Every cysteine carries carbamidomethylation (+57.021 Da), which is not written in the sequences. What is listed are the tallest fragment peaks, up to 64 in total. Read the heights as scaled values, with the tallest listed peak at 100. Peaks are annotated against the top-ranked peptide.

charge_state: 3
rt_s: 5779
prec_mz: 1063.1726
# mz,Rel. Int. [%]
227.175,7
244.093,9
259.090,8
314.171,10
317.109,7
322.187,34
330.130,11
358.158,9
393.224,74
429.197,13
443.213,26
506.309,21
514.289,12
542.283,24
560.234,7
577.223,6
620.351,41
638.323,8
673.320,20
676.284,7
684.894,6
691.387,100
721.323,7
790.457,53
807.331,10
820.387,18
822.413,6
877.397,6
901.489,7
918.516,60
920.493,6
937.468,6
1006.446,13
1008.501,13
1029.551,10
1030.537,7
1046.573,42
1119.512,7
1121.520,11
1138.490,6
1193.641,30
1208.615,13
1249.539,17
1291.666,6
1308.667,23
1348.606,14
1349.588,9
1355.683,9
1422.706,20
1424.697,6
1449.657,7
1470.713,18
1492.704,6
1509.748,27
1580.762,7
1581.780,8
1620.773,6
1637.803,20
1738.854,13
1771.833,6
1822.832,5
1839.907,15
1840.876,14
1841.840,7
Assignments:
m/z 322.19: y2
m/z 393.22: y3
m/z 506.31: y4
m/z 620.35: y5
m/z 691.39: y6
m/z 790.46: y7
m/z 918.52: y8
m/z 1046.57: y9
m/z 1193.64: y10
m/z 1308.67: y11
m/z 1422.71: y12
m/z 1509.75: y13
m/z 1637.80: y15
m/z 1738.85: y16
m/z 1839.91: y17
m/z 314.17: b3
m/z 443.21: b4
m/z 542.28: b5
m/z 673.32: b6
m/z 820.39: b7
m/z 1006.45: b9
m/z 1249.54: b11
m/z 1348.61: b12
m/z 1449.66: b13
m/z 901.49: y8-17
m/z 1029.55: y9-17
m/z 1492.70: y13-17
m/z 1620.77: y15-17
m/z 514.29: a5
m/z 244.09: internal-DQ
m/z 259.09: internal-EE
m/z 317.11: internal-SND
m/z 330.13: internal-AEE
m/z 358.16: internal-EEV
m/z 429.20: internal-AEEV
Call: LAEEVMFGEDQVTTGASNDFQQVANIAFR
Assignment confidence: 0.99
Also possible: nothing close
Molecular formula: C138H211N37O48S
Theoretical neutral mass: 3186.4928 Da
Explained intensity: 78%
Protein: FtsH protease (FTSH, D8LBE1)
Protein's organism: Ectocarpus siliculosus
Observed mass: 3186.496 Da

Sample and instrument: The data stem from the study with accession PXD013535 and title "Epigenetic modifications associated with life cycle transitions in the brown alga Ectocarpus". Species of origin: Ectocarpus siliculosus. The sample: strain: Ec32; material: histones from isolated nuclei; extract: acid-extracted histones, SDS-PAGE gel band, protease digest. Digestion protease: trypsin. Instrument: Q Exactive HF-X; fragmentation: HCD.